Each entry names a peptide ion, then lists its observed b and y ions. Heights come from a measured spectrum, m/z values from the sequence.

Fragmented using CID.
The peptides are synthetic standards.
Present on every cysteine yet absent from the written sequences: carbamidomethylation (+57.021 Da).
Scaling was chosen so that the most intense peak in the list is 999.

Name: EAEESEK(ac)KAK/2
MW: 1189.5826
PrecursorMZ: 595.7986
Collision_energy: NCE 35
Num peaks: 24
201.09 50 b2
218.15 180 y2
323.20 20 y5²⁺
330.13 80 b3
346.24 100 y3
366.72 80 y6²⁺
423.18 70 b7²⁺
431.24 250 y7²⁺
459.17 80 b4
487.23 290 b8²⁺
495.76 350 y8²⁺
516.35 470 y4
522.75 40 b9²⁺
531.28 649 y9²⁺
546.20 80 b5
645.39 180 y5
675.25 80 b6
732.43 999 y6
845.35 150 b7
861.47 639 y7
973.45 90 b8
990.51 260 y8
1044.48 300 b9
1061.55 20 y9

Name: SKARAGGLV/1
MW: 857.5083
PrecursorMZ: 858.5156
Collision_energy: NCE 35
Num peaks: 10
287.17 50 b3
416.25 50 y5
443.27 659 b4
514.31 280 b5
571.33 40 b6
572.35 170 y6
628.35 220 b7
643.39 230 y7
741.44 999 b8
771.48 240 y8

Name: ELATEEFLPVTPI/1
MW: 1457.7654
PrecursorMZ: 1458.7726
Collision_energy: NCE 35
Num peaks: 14
526.32 330 y5
544.26 10 b5
639.41 90 y6
673.30 50 b6
786.48 140 y7
820.37 120 b7
915.52 669 y8
933.46 869 b8
1030.51 40 b9
1129.58 260 b10
1145.61 10 y10
1216.65 10 y11
1230.63 999 b11
1327.68 20 b12

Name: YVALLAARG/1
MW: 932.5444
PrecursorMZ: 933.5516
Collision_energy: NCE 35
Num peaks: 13
263.14 30 b2
303.18 80 y3
334.18 220 b3
374.21 120 y4
447.26 230 b4
487.30 180 y5
560.34 150 b5
600.38 60 y6
631.38 180 b6
671.42 140 y7
702.42 180 b7
770.49 170 y8
858.52 999 b8

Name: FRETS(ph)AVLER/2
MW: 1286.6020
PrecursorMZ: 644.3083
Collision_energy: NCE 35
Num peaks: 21
304.18 410 b2
351.14 60 b5²⁺
386.65 10 b6²⁺
417.25 739 y3
428.20 30 y7²⁺
433.22 170 b3
436.19 40 b7²⁺
492.72 30 y8²⁺
492.73 30 b8²⁺
516.31 460 y4
534.27 190 b4
557.25 90 b9²⁺
570.77 140 y9²⁺
587.35 999 y5
701.27 10 b5
754.35 200 y6
772.30 60 b6
855.40 70 y7
871.37 420 b7
984.44 230 y8
1113.50 340 b9

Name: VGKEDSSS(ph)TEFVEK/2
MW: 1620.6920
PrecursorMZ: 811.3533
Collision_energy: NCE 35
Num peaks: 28
276.16 40 y2
285.19 40 b3
352.17 10 b7²⁺
375.22 40 y3
414.23 70 b4
435.67 320 b8²⁺
460.19 20 y7²⁺
486.19 20 b9²⁺
522.29 110 y4
529.26 170 b5
550.71 20 b10²⁺
616.29 60 b6
624.24 40 b11²⁺
651.33 40 y5
669.26 20 y11²⁺
703.33 20 b7
733.31 140 y12²⁺
738.30 70 b13²⁺
752.38 60 y6
761.82 999 y13²⁺
971.37 10 b9
1006.41 30 y8
1093.44 50 y9
1100.41 40 b10
1208.47 40 y10
1247.48 30 b11
1346.55 40 b12
1475.59 50 b13